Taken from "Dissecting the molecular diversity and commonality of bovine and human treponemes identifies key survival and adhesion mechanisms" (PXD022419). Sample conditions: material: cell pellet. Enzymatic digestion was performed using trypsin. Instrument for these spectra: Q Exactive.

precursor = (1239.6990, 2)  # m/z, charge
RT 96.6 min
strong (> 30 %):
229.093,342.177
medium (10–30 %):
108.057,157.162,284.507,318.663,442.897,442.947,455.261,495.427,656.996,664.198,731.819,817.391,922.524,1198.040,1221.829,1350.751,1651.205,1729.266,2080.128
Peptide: NNLLVSSLSTVSLIDISLASIYR (60%); or anything else (40%)
Peak identities: y(12) (1350.751); b(2) (229.093); b(3) (342.177); b(4) (455.261)